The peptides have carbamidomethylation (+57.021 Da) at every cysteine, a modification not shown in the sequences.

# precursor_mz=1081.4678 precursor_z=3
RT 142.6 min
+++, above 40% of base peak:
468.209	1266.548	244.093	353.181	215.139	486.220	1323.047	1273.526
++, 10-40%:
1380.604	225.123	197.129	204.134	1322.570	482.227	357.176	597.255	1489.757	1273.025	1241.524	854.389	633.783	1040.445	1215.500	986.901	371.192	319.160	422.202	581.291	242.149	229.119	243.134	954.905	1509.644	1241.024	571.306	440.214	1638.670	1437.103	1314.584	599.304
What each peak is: y2 at 204.134 | a2 at 215.139 | b2-H2O at 225.123 | internal DI at 229.119 | internal LQ at 242.149 | b2 at 243.134 | internal QD at 244.093 | y3 at 319.160 | b3-H2O at 353.181 | internal LQD at 357.176 | b3 at 371.192 | b4-H2O at 468.209 | y4 at 482.227 | b4 at 486.220 | a5 at 571.306 | b5-H2O at 581.291 | y5 at 597.255 | b5 at 599.304 | y11++ at 633.783 | y7 at 854.389 | y9 at 1040.445 | y20++ at 1215.500 | y11 at 1266.548 | y21++ at 1273.025 | y21++ isotope at 1273.526 | b22-H2O++ at 1314.584 | y22++ at 1322.570 | y12 at 1380.604 | y13 at 1509.644 | y14 at 1638.670
Peptide candidates:
1. ELQDIVDETLDWM[Oxidation]EENPEADKEDYDGK: secure, 99%
Modifications: oxidation on M13
Calculated monoisotopic mass: 3241.3769 Da
Error: +1.4 ppm
Share of listed intensity explained: 82%
Backbone bonds with an ion: 16 of 26
Residues whose order the peaks leave open: E1-L2, E8-M13, P17-E18, A19-D20, K21-E22, G26-K27

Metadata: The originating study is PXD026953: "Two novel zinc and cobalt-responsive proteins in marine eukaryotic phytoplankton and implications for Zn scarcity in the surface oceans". Conditions of this sample: organism: Thalassiosira pseudonana; strain: CCMP1335; material: whole cells; treatment: cobalt added (no zinc); time: log phase; medium: EDTA-buffered trace metal seawater medium. Digestion was done with trypsin. The instrument used was Q Exactive.